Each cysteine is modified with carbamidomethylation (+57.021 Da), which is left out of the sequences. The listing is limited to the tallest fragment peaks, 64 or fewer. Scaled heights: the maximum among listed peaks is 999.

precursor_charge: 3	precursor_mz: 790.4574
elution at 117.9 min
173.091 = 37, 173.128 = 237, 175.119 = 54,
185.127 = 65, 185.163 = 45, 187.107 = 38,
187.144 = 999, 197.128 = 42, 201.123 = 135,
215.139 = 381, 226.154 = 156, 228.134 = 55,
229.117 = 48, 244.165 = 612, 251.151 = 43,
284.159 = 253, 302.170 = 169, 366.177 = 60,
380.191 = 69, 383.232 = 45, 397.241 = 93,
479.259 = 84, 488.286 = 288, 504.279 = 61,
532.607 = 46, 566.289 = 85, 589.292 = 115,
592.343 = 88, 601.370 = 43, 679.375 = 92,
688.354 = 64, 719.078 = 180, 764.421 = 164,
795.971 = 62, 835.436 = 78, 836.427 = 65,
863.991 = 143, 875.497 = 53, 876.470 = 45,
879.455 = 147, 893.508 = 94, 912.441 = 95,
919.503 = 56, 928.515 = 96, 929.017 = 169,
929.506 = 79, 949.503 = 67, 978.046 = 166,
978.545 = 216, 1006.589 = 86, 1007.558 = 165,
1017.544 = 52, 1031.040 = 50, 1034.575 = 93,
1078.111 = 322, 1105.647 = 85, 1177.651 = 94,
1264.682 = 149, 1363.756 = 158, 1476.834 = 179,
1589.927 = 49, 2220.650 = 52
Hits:
- TLSIVEHIIVSGIKDYLPFPK	99%
Elemental formula: C113H181N25O30
Precursor mass error: +4.1 ppm
Intensity explained: 83%
Bond coverage: 16 of 20
From protein: Long-chain-fatty-acid--CoA ligase (BATR1942_12040, A0ABM5M014)
Protein positions: 140-160
Protein's organism: Bacillus atrophaeus
Order not fixed by the main ion series: T1-L2, G12-I13, P18-F19, P20-K21
Assignments:
173.091 = 37 (none), 173.128 = 237 (LS-CO internal), 175.119 = 54 (none),
185.127 = 65 (none), 185.163 = 45 (none), 187.107 = 38 (VS internal),
187.144 = 999 (a2), 197.128 = 42 (b2-H2O), 201.123 = 135 (LS internal),
215.139 = 381 (b2), 226.154 = 156 (y2-H2O), 228.134 = 55 (none),
229.117 = 48 (VE internal), 244.165 = 612 (y2), 251.151 = 43 (HI internal),
284.159 = 253 (b3-H2O), 302.170 = 169 (b3), 366.177 = 60 (VEH internal),
380.191 = 69 (EHI internal), 383.232 = 45 (none), 397.241 = 93 (b4-H2O),
479.259 = 84 (IVEH internal), 488.286 = 288 (y4), 504.279 = 61 (y8++),
532.607 = 46 (none), 566.289 = 85 (none), 589.292 = 115 (none),
592.343 = 88 (none), 601.370 = 43 (y5), 679.375 = 92 (none),
688.354 = 64 (none), 719.078 = 180 (y19+++), 764.421 = 164 (y6),
795.971 = 62 (none), 835.436 = 78 (none), 836.427 = 65 (none),
863.991 = 143 (y15++), 875.497 = 53 (b8-H2O), 876.470 = 45 (b16-NH3++),
879.455 = 147 (y7), 893.508 = 94 (b8), 912.441 = 95 (none),
919.503 = 56 (y16-H2O++), 928.515 = 96 (y16++), 929.017 = 169 (y16++ M+1),
929.506 = 79 (none), 949.503 = 67 (none), 978.046 = 166 (y17++),
978.545 = 216 (y17++ M+1), 1006.589 = 86 (b9), 1007.558 = 165 (y8),
1017.544 = 52 (none), 1031.040 = 50 (none), 1034.575 = 93 (y18++),
1078.111 = 322 (y19++), 1105.647 = 85 (b10), 1177.651 = 94 (y10),
1264.682 = 149 (y11), 1363.756 = 158 (y12), 1476.834 = 179 (y13),
1589.927 = 49 (y14), 2220.650 = 52 (none)

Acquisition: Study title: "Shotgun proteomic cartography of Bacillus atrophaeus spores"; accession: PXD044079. The specimen is from Bacillus atrophaeus ATCC 9372. Sample conditions: strain: ATCC 9372; material: spores; extract: SDS-PAGE single band, trypsin digest. Digestion enzyme: trypsin. What were the spectra measured on? Q Exactive HF.